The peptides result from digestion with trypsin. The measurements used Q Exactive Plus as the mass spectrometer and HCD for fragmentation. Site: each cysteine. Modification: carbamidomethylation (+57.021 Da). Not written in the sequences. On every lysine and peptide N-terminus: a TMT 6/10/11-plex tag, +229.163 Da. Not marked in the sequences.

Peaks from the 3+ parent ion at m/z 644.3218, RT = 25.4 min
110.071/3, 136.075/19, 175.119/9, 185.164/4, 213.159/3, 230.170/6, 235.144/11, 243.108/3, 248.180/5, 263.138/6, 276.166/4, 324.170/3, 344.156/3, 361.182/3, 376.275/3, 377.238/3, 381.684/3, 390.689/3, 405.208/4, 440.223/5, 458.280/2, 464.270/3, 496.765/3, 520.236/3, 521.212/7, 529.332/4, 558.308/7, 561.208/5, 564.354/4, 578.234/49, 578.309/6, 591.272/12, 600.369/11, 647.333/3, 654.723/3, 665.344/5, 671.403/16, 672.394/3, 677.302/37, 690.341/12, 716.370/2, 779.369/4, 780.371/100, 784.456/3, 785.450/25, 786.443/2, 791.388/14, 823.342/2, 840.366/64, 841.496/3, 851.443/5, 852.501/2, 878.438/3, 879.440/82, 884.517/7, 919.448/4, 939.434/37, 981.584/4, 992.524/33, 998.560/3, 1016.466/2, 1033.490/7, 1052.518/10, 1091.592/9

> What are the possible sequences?
FSNSDVIVYVGCGER
Reliability: 99%
Close rivals: none

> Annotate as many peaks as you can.
175.12 [y1], 361.18 [y3], 521.21 [y4], 578.23 [y5], 677.30 [y6], 840.37 [y7], 939.43 [y8], 1052.52 [y9], 377.24 [b1], 464.27 [b2], 578.31 [b3], 665.34 [b4], 780.37 [b5], 879.44 [b6], 992.52 [b7], 1091.59 [b8], 344.16 [y3-NH3], 561.21 [y5-NH3], 823.34 [y7-NH3], 647.33 [b4-H2O], 851.44 [a6], 185.16 [internal VI-CO], 213.16 [internal VI], 235.14 [internal VY-CO], 263.14 [internal VY], 136.08 [immonium Y], 230.17 [tag ion]

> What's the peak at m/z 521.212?
The peak at m/z 521.212 belongs to y4, i.e. the last 4 residues (CGER), charge 1+.